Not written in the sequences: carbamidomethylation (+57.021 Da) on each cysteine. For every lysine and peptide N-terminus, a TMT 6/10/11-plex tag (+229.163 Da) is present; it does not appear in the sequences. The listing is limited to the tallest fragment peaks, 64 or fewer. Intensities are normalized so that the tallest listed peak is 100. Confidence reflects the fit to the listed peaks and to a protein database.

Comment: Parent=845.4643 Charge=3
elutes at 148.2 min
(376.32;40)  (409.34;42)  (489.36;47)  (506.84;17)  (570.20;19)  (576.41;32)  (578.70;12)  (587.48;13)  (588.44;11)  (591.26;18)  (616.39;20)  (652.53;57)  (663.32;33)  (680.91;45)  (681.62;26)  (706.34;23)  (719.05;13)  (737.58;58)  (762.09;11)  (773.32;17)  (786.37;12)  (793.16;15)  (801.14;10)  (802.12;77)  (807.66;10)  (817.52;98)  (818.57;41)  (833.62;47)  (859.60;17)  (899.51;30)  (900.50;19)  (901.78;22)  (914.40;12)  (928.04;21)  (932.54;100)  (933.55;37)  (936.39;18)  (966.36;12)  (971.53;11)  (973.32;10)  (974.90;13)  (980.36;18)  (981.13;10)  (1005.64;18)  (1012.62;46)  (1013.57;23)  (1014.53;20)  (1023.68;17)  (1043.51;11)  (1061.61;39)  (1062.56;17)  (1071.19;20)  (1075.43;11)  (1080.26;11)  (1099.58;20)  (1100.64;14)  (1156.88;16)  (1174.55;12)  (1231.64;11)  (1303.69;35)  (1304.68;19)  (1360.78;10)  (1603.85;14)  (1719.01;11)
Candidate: AELDQLLSGFGLEDPGSSLK
Assignment confidence: 99%
Elemental formula: C107[13C]8H186N24[15N]2O37
Mass error: +1.2 ppm
Matched intensity: 71%
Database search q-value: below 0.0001
Source protein: Tensin-3 (TNS3, Q68CZ2)
Location: 423-442
Organism: Homo sapiens
Neutral mass: 2533.371 Da
Peak assignments:
(376.32;40)[y1]  (409.34;42)[y6^2+]  (489.36;47)[y2]  (506.84;17)[b7^2+]  (570.20;19)[?]  (576.41;32)[y3]  (578.70;12)[?]  (587.48;13)[?]  (588.44;11)[?]  (591.26;18)[?]  (616.39;20)[y10^2+]  (652.53;57)[b10^2+]  (663.32;33)[y4]  (680.91;45)[b11^2+]  (681.62;26)[?]  (706.34;23)[?]  (719.05;13)[?]  (737.58;58)[b12^2+]  (762.09;11)[y13^2+]  (773.32;17)[?]  (786.37;12)[b5]  (793.16;15)[b13-H2O^2+]  (801.14;10)[?]  (802.12;77)[b13^2+]  (807.66;10)[?]  (817.52;98)[y6]  (818.57;41)[?]  (833.62;47)[?]  (859.60;17)[b14^2+]  (899.51;30)[b6]  (900.50;19)[b6 isotope]  (901.78;22)[?]  (914.40;12)[?]  (928.04;21)[?]  (932.54;100)[y7]  (933.55;37)[y7 isotope]  (936.39;18)[b16^2+]  (966.36;12)[?]  (971.53;11)[?]  (973.32;10)[?]  (974.90;13)[?]  (980.36;18)[b17^2+]  (981.13;10)[?]  (1005.64;18)[?]  (1012.62;46)[b7]  (1013.57;23)[b7 isotope]  (1014.53;20)[?]  (1023.68;17)[b18^2+]  (1043.51;11)[y8-H2O]  (1061.61;39)[y8]  (1062.56;17)[y8 isotope]  (1071.19;20)[b19-H2O^2+]  (1075.43;11)[?]  (1080.26;11)[b19^2+]  (1099.58;20)[b8]  (1100.64;14)[b8 isotope]  (1156.88;16)[?]  (1174.55;12)[y9]  (1231.64;11)[y10]  (1303.69;35)[b10]  (1304.68;19)[b10 isotope]  (1360.78;10)[b11]  (1603.85;14)[?]  (1719.01;11)[?]

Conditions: Species: Homo sapiens. The protease used was trypsin. Run on Orbitrap Fusion, fragmented with CID. MS2 resolution: low (0.5 m/z tolerance).